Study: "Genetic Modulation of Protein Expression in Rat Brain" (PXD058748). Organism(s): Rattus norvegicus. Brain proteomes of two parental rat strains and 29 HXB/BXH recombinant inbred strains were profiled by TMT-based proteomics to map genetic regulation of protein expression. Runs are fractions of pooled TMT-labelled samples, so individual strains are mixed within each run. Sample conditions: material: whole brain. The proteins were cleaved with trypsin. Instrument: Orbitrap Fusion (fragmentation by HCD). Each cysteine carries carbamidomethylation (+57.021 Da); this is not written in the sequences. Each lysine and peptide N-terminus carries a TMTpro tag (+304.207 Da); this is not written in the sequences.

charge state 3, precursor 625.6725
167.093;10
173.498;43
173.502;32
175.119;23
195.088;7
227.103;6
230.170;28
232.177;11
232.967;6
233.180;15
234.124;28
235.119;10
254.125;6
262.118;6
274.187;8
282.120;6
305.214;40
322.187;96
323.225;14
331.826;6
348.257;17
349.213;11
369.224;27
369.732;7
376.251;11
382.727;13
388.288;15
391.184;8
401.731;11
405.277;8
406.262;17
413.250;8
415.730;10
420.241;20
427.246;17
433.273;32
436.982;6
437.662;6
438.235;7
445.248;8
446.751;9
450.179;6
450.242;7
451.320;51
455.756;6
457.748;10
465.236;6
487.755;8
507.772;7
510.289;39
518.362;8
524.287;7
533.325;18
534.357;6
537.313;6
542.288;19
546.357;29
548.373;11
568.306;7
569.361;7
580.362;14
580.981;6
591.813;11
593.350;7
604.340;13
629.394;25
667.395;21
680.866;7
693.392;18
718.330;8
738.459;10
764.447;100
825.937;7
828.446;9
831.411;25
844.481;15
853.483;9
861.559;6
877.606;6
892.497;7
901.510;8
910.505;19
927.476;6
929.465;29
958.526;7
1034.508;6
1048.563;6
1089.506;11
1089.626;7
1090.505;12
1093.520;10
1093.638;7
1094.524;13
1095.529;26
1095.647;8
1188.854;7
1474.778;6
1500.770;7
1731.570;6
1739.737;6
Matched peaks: 451.320: y(1) +K | 580.362: y(2) +E | 667.395: y(3) +S | 764.447: y(4) +P | 382.727: y(4)²⁺ | 901.510: y(5) +H | 958.526: y(6) +G | 591.813: y(8)²⁺ +HS | 433.273: b(1) +Q | 546.357: b(2) +L | 693.392: b(3) +M(+15.99) | 415.730: b(4)²⁺ +H | 487.755: b(6)²⁺ +SG | 629.394: b(3)-CH4SO | 853.483: b(5)-CH4SO | 450.242: b(5)-H2O²⁺ | 910.505: b(6)-CH4SO | 405.277: a(1) | 518.362: a(2) | 604.340: parent-CH4SO³⁺ | 282.120: int HSG | 305.214: intact tag
Possible identities:
1) QLM(+15.99)HSGHPSEK: very high
Theoretical neutral mass: 1873.9966 Da
Precursor error: -0.5 ppm
From protein: Spectrin beta chain (Sptbn1, A6JQC5)
Residues: 914-924
Organism: Rattus norvegicus
Residues whose order the peaks leave open: none